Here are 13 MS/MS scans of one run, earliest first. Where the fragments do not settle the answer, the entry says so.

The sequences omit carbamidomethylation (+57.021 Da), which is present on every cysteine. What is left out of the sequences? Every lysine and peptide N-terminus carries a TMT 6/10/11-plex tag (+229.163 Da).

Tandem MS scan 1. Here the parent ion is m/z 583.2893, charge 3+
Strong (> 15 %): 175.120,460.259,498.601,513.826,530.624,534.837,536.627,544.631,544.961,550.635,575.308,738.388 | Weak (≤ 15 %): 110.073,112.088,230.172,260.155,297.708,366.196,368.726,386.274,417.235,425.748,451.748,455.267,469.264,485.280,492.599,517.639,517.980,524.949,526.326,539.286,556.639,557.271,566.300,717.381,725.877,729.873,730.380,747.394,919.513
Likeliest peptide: RVHNNS(+79.97)PDTSRR
Probability: 98%
Lower-ranked matches: none in contention
Calculated monoisotopic mass: 1746.8478 Da | Cleavages seen: 6 of 11 | Order not fixed by the main ion series: V2-N4, P7-D8, T9-R11
Peak annotations: 110.073 H immonium, 112.088 R-NH3 immonium, 175.120 y1, 230.172 whole tag, 260.155 y4++, 366.196 y6++, 368.726 b4++, 386.274 b1, 417.235 b5-NH3++, 425.748 b5++, 460.259 b6-H3PO4++, 550.635 prec-H3PO4+++, 557.271 int PDTSR, 566.300 b8-H3PO4++, 738.388 b11-H3PO4++, 919.513 b6-H3PO4

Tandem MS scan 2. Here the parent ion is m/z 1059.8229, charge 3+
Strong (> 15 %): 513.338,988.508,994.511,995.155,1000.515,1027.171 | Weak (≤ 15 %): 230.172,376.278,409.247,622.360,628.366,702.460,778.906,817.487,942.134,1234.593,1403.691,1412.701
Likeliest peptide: KDDS(+79.97)HSAEDS(+79.97)EDEKEDHK
Probability: 45%
Lower-ranked matches: KDDSHS(+79.97)AEDS(+79.97)EDEKEDHK 30%; KDDS(+79.97)HS(+79.97)AEDSEDEKEDHK 10%
Peak annotations, taking the likeliest candidate: 230.172 whole tag, 376.278 y1, 409.247 b3++, 513.338 y2, 622.360 y6++, 628.366 y3, 702.460 b2, 778.906 y9-H3PO4++, 817.487 b3, 1027.171 prec-H3PO4+++

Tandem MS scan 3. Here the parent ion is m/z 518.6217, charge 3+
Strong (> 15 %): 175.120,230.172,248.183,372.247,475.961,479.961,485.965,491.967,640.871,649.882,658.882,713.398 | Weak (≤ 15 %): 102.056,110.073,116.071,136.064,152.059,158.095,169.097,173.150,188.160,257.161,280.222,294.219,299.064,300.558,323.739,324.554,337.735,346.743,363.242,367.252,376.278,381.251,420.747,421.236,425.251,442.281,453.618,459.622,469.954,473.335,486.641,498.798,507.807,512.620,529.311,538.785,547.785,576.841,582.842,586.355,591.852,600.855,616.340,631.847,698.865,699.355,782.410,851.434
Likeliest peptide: KSS(+79.97)PSSPAVR
Probability: 98%
Lower-ranked matches: none in contention
Calculated monoisotopic mass: 1552.8380 Da | Cleavages seen: 7 of 9 | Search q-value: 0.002 | Order not fixed by the main ion series: P7-V9
Peak annotations: 158.095 y1-NH3, 175.120 y1, 230.172 whole tag, 257.161 y2-NH3, 294.219 b1++, 337.735 b2++, 372.247 b3-H3PO4++, 421.236 b3++, 425.251 y4-NH3, 442.281 y4, 485.965 prec-H3PO4+++, 507.807 b6-H3PO4++, 512.620 prec-H2O+++, 529.311 y5, 547.785 b6-H2O++, 591.852 b8-H3PO4++, 616.340 y6, 713.398 y7, 782.410 y8-H3PO4

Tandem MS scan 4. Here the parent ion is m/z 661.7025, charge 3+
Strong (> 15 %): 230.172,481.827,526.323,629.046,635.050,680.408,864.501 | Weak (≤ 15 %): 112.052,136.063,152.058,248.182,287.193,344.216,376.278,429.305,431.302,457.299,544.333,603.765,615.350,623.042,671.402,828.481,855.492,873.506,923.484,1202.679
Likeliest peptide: GGLS(+79.97)PANDTGAKK
Probability: 99%
Lower-ranked matches: none in contention
Calculated monoisotopic mass: 1982.0806 Da | Cleavages seen: 7 of 12 | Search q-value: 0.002 | Order not fixed by the main ion series: P5-D8, G10-K12
Peak annotations: 230.172 whole tag, 287.193 b1, 344.216 b2, 376.278 y1, 429.305 a3, 431.302 y4++, 457.299 b3, 481.827 y5++, 526.323 b4-H3PO4, 629.046 prec-H3PO4+++, 671.402 y9-H2O++, 680.408 y9++, 923.484 b8-H3PO4

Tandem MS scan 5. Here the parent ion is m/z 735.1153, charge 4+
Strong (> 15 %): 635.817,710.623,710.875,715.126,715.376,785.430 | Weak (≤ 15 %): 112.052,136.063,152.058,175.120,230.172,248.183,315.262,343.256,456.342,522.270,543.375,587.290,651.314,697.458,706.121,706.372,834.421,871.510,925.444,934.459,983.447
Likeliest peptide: IISPGSSTPSSTRS(+79.97)PPPGRDESYPR
Probability: 80%
Lower-ranked matches: none of these 20%
Peak annotations: 175.120 y1, 230.172 whole tag, 315.262 a1, 343.256 b1, 456.342 b2, 522.270 y4, 543.375 b3, 587.290 y10++, 635.817 y11++, 651.314 y5, 710.623 prec-H3PO4++++, 710.875 prec-H3PO4++++ isotope, 785.430 b14-H3PO4++, 834.421 b14++, 871.510 b7, 934.459 y17-H3PO4++, 983.447 y17++

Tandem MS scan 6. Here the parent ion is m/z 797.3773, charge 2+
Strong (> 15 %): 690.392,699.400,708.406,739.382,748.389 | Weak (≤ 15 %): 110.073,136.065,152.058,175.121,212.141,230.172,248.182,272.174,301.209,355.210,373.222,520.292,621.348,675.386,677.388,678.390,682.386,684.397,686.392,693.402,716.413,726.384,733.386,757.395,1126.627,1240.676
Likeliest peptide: AS(+79.97)SRS(+79.97)PVFTPR
Probability: 55%
Lower-ranked matches: ASS(+79.97)RS(+79.97)PVFTPR 40%; AS(+79.97)S(+79.97)RSPVFTPR 5%
Peak annotations, taking the likeliest candidate: 175.121 y1, 230.172 whole tag, 272.174 y2, 301.209 b1, 355.210 y3-H2O, 373.222 y3, 520.292 y4, 716.413 y6, 748.389 prec-H3PO4++

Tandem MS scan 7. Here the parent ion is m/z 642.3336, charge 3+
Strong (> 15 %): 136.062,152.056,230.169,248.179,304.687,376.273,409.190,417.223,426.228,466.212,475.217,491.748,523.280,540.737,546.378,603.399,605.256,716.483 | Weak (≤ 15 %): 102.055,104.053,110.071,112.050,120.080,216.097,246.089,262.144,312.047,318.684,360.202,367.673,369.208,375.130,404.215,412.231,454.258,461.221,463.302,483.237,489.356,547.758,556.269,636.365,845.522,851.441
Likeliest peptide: SHS(+79.97)ITNMEIGGLK
Probability: 80%
Lower-ranked matches: S(+79.97)HSITNMEIGGLK 15%
Peak annotations, taking the likeliest candidate: 102.055 E immonium, 104.053 M immonium, 110.071 H immonium, 216.097 int TN, 230.169 whole tag, 246.089 int NM, 262.144 b3-H3PO4++, 318.684 b4-H3PO4++, 367.673 b4++, 369.208 b5-H3PO4++, 375.130 int NME, 376.273 y1, 409.190 b5-H2O++, 426.228 b6-H3PO4++, 454.258 b2, 466.212 b6-H2O++, 475.217 b6++, 489.356 y2, 491.748 b7-H3PO4++, 523.280 b3-H3PO4, 540.737 b7++, 546.378 y3, 556.269 b8-H3PO4++, 603.399 y4, 605.256 b8++, 636.365 b4-H3PO4, 716.483 y5, 845.522 y6

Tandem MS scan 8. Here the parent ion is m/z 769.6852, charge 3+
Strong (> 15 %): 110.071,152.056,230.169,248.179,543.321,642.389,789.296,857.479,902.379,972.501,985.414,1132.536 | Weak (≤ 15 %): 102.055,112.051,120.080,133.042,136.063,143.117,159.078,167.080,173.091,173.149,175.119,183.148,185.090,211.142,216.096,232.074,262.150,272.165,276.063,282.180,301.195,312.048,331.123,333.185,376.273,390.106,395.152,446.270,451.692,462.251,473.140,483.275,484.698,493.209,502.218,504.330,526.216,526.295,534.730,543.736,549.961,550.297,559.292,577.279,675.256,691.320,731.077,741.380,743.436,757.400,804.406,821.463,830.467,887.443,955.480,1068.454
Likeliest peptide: S(+79.97)YDNLTTACDNTVPLASR
Probability: 99%
Lower-ranked matches: none in contention
Calculated monoisotopic mass: 2306.0453 Da | Cleavages seen: 13 of 17 | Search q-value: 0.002 | Order not fixed by the main ion series: S1-D3, T6-A8
Peak annotations: 133.042 C(cam) immonium, 173.091 int TA, 175.119 y1, 183.148 int PL-CO, 211.142 int PL, 216.096 int NT, 230.169 whole tag, 232.074 int AC, 262.150 y2, 272.165 y5++, 276.063 int CD, 282.180 int PLA, 331.123 int DNT, 333.185 y3, 390.106 int CDN, 446.270 y4, 462.251 b2-H3PO4, 526.295 y5-NH3, 543.321 y5, 577.279 b3-H3PO4, 642.389 y6, 675.256 b3, 691.320 b4-H3PO4, 743.436 y7, 789.296 b4, 804.406 b5-H3PO4, 857.479 y8, 902.379 b5, 955.480 y9-NH3, 972.501 y9, 985.414 b6-H2O, 1132.536 y10

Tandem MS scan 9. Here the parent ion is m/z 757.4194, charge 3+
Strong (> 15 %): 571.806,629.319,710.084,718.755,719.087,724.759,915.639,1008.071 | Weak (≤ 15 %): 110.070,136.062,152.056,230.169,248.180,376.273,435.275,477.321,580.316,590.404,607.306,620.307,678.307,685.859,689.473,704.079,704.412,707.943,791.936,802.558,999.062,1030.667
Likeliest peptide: S(+79.97)TSRDRLDDIIVLTK
Probability: 60%
Lower-ranked matches: STS(+79.97)RDRLDDIIVLTK 25%; ST(+79.97)SRDRLDDIIVLTK 15%
Peak annotations, taking the likeliest candidate: 230.169 whole tag, 376.273 y1, 477.321 y2, 571.806 b8-H3PO4++, 590.404 y3, 629.319 b9-H3PO4++, 678.307 b9++, 685.859 b10-H3PO4++, 689.473 y4, 707.943 y10++, 724.759 prec-H3PO4+++, 791.936 b12-H3PO4++, 802.558 y5, 915.639 y6, 1030.667 y7

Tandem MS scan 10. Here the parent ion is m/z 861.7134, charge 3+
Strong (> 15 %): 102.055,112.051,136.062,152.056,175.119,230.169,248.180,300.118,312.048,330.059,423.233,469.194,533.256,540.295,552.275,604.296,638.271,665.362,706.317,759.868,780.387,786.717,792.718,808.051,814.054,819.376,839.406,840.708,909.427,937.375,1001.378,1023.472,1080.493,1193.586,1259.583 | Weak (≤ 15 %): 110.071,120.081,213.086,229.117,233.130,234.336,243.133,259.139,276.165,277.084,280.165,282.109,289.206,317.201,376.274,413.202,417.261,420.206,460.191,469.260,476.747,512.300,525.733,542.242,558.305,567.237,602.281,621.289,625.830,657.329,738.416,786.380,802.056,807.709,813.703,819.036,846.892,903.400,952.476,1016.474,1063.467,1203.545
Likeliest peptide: SM(+15.99)S(+79.97)APSDLEM(+15.99)IGNEDLEFTR
Probability: 90%
Lower-ranked matches: SM(+15.99)SAPS(+79.97)DLEM(+15.99)IGNEDLEFTR 10%
Calculated monoisotopic mass: 2582.1120 Da | Cleavages seen: 12 of 19 | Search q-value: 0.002 | Order not fixed by the main ion series: M2-D7, L8-M10
Peak annotations, taking the likeliest candidate: 102.055 E immonium, 120.081 F immonium, 175.119 y1, 230.169 whole tag, 259.139 y2-NH3, 276.165 y2, 282.109 int PSD-H2O, 289.206 a1, 300.118 int PSD, 317.201 b1, 413.202 int PSDL, 423.233 y3, 533.256 b3-H3PO4, 542.242 int PSDLE, 552.275 y4, 567.237 b3-CH4SO, 604.296 b4-H3PO4, 638.271 b4-CH4SO, 665.362 y5, 780.387 y6, 903.400 b7-H3PO4, 909.427 y7, 1001.378 b7, 1023.472 y8, 1063.467 y9-NH3, 1080.493 y9, 1193.586 y10

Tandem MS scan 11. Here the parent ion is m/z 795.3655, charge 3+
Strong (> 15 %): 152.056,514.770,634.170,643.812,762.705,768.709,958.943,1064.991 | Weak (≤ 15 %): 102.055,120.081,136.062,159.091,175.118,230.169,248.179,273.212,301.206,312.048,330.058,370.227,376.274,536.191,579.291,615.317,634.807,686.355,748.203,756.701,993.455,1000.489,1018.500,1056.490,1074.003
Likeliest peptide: AS(+79.97)WESLDEEWRAPQAGSR
Probability: 85%
Lower-ranked matches: none of these 15%
Calculated monoisotopic mass: 2383.0797 Da | Cleavages seen: 8 of 17 | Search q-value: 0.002 | Order not fixed by the main ion series: W3-D7, W10-R11, P13-S17
Peak annotations: 102.055 E immonium, 159.091 W immonium, 175.118 y1, 230.169 whole tag, 273.212 a1, 301.206 b1, 370.227 b2-H3PO4, 514.770 y9++, 579.291 y10++, 615.317 y6, 634.807 y11-H2O++, 643.812 y11++, 686.355 y7, 762.705 prec-H3PO4+++, 958.943 y16++, 993.455 y17-H3PO4++, 1000.489 b7-H3PO4, 1056.490 b17-H3PO4++

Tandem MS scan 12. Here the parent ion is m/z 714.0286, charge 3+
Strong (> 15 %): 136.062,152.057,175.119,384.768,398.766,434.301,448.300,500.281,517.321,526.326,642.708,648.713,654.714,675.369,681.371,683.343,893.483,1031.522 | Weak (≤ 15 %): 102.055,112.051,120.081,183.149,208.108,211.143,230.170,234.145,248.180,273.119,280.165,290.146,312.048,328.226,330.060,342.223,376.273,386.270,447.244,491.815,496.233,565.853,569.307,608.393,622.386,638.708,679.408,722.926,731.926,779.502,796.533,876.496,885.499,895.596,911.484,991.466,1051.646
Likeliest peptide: RIPSIVSS(+79.97)PLNS(+79.97)PLDR
Probability: 98%
Lower-ranked matches: none in contention
Calculated monoisotopic mass: 2139.0693 Da | Cleavages seen: 9 of 15 | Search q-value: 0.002 | Order not fixed by the main ion series: I2-S4, P9-S12, P13-L14
Peak annotations: 175.119 y1, 183.149 int IP-CO, 211.143 int IP, 230.170 whole tag, 273.119 y2-NH3, 290.146 y2, 342.223 b4++, 386.270 b1, 398.766 b5++, 447.244 y8-H3PO4++, 448.300 b6++, 491.815 b7++, 496.233 y8++, 500.281 y4, 526.326 b8-H3PO4++, 569.307 y5-H3PO4, 681.371 prec-H3PO4+++, 683.343 y6-H3PO4, 779.502 b5-NH3, 796.533 b5, 893.483 y8-H3PO4, 895.596 b6, 991.466 y8, 1051.646 b8-H3PO4

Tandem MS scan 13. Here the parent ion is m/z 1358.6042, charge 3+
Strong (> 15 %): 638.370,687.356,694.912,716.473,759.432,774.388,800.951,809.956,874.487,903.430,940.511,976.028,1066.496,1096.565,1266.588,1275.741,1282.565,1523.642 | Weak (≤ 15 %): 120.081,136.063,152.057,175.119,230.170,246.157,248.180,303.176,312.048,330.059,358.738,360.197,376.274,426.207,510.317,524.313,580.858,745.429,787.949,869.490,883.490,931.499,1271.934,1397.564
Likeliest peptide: EKPSFIDLETFNAGS(+79.97)DVGSDSEYES(+79.97)PFM(+15.99)GGAR
Probability: 45%
Lower-ranked matches: EKPSFIDLETFNAGS(+79.97)DVGSDS(+79.97)EYESPFM(+15.99)GGAR 10%; EKPSFIDLETFNAGSDVGSDS(+79.97)EYES(+79.97)PFM(+15.99)GGAR 10%; EKPSFIDLETFNAGSDVGS(+79.97)DSEYES(+79.97)PFM(+15.99)GGAR 5%; none of these 30%
Peak annotations, taking the likeliest candidate: 120.081 F immonium, 175.119 y1, 230.170 whole tag, 246.157 y2, 303.176 y3, 358.738 b2++, 360.197 y4, 524.313 b5++, 580.858 b6++, 638.370 b7++, 687.356 y7-CH4SO, 694.912 b8++, 716.473 b2, 759.432 b9++, 800.951 b10-H2O++, 809.956 b10++, 874.487 b11-H2O++, 883.490 b11++, 931.499 b12-H2O++, 940.511 b12++, 976.028 b13++, 1096.565 b16-H3PO4++, 1275.741 b7

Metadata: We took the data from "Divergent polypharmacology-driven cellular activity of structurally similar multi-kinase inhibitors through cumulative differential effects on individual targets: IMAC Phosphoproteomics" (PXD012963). The specimen is from Homo sapiens. The sample: strain: NCI-H1155; material: cells; health: lung cancer cell line; dose: 1 µM; time: 3 h; extract: IMAC phosphopeptide enrichment; tmt channels: DMSO vehicle, foretinib, cabozantinib (duplicates each). The protease here was trypsin. The data come from Q Exactive.